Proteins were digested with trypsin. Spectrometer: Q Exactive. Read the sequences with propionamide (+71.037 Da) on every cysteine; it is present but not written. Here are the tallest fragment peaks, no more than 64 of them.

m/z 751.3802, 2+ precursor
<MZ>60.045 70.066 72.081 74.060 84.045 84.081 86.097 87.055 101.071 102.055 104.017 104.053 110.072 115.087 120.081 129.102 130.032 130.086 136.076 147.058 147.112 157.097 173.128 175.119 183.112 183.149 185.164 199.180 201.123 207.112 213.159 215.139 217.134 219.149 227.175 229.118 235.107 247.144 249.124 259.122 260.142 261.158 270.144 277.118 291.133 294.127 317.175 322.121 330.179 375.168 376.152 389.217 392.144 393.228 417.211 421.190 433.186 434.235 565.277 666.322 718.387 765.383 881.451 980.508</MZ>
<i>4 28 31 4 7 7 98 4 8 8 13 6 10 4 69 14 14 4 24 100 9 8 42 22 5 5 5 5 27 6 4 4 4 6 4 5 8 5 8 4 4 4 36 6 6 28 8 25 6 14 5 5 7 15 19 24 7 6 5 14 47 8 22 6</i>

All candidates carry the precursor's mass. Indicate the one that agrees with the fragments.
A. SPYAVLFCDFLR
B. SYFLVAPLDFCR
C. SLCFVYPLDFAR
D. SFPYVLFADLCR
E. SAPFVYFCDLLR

SLCFVYPLDFAR, labeled C. Matching b and y ions: 1 for A, 1 for B, 7 for C, 2 for D and 1 for E.

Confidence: firm
Peak labels:
175.119,y1
393.228,y3
718.387,y6
881.451,y7
980.508,y8
201.123,b2
375.168,b3
183.112,b2-H2O
60.045,a1
173.128,a2
219.149,int. FV-CO
229.118,int. LD
247.144,int. FV
294.127,int. CF-CO
322.121,int. CF
421.190,int. CFV
70.066,immonium P
72.081,immonium V
86.097,immonium L/I
120.081,immonium F
136.076,immonium Y